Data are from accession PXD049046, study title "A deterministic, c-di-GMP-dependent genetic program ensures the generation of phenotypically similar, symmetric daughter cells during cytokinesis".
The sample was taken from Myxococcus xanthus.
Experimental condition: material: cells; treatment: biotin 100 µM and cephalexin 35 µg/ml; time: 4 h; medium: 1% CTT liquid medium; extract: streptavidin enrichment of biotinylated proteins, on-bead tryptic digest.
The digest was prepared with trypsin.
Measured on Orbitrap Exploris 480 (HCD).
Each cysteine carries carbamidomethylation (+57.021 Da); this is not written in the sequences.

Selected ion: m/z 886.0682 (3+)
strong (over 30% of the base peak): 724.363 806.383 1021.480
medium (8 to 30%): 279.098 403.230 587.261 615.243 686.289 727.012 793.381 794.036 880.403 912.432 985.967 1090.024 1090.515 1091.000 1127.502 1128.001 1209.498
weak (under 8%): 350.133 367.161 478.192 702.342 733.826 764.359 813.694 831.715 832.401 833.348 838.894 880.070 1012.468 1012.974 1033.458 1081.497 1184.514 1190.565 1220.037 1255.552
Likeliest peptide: YDAQHAFFNDTRPEVYSPDNAAK
P(correct): 90%
Mods: none | Formula: C118H166N32O39 | Calculated mass: 2655.1990 Da | Mass error: -6.1 ppm | Share of listed intensity explained: 65% | Cleavages seen: 15 of 22 | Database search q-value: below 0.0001 | Precursor neutral mass: 2655.183 Da | Residues whose order the peaks leave open: N9-D10, T11-R12, P13-Y16, S17-D19
Fragment ions: y_4 403.230 | y_7 702.342 | y_11 1190.565 | y_13 2+ 724.363 | y_15 2+ 838.894 | y_16 2+ 912.432 | y_17 2+ 985.967 | y_18 2+ 1021.480 | y_19 2+ 1090.024 | y_21 3+ 793.381 | y_22 3+ 831.715 | b_2 279.098 | b_3 350.133 | b_4 478.192 | b_5 615.243 | b_6 686.289 | b_7 833.348 | b_10 1209.498 | b_12 2+ 733.826 | b_19 2+ 1127.502 | b_20 2+ 1184.514 | b_21 2+ 1220.037 | b_22 2+ 1255.552 | y_18-NH3 2+ 1012.974 | y_19-NH3 2+ 1081.497 | a_5 587.261 | precursor-H2O 3+ 880.070 | precursor-NH3 3+ 880.403 | b_19 2+ isotope 1128.001